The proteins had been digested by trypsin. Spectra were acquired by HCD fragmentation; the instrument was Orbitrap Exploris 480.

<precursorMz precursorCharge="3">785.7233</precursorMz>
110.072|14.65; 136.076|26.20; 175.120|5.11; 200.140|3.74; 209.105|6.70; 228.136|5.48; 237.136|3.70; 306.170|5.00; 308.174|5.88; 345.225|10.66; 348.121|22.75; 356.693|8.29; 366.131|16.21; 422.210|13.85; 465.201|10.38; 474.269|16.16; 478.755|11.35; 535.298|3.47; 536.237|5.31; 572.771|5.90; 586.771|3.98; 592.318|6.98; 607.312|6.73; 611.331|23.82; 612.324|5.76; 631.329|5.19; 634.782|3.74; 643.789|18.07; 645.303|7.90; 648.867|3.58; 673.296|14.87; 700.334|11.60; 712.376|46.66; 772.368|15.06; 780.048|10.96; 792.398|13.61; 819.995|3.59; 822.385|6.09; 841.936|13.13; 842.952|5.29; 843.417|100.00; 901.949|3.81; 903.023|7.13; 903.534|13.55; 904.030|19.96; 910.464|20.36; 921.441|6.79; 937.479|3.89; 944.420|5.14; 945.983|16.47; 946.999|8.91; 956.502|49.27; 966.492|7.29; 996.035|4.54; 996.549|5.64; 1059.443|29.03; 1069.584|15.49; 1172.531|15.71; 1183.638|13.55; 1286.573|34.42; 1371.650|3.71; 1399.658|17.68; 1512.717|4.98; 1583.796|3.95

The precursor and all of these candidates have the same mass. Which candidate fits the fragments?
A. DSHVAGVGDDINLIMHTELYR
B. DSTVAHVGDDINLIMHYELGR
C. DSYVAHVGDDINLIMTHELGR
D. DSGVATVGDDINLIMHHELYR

The peptide is DSYVAHVGDDINLIMTHELGR (C). How many b and y ions match? 1 for A, 3 for B, 35 for C and 1 for D.

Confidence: confident, 99%
Annotated peaks:
mz,ion
843.42,y7+
956.50,y8+
712.38,y6+
1286.57,b12+
1059.44,b10+
136.08,imm(Y)
611.33,y5+
348.12,b3-H2O+
910.46,y16++
643.79,b12++
1399.66,b13+
945.98,y17++
366.13,b3+
474.27,y4+
1172.53,b11+
1069.58,y9+
772.37,b7+
673.30,b6+
110.07,imm(H)
422.21,y7++
792.40,y14++
1183.64,y10+
841.94,y15++
700.33,b13++
478.76,y8++
780.05,precursor-NH3+++
345.23,y3+
465.20,b4+
356.69,y6++
645.30,a6+
592.32,y10++
209.11,internal-AH
822.39,b15++
308.17,internal-VAH
228.14,internal-IN
536.24,b5+
944.42,b9+
175.12,y1+
306.17,y5++
586.77,b11++
1583.80,y14+
937.48,y17-NH3++
901.95,y16-NH3++
200.14,internal-IN-CO
634.78,b12-H2O++
237.14,internal-HV
648.87,y11++
535.30,y9++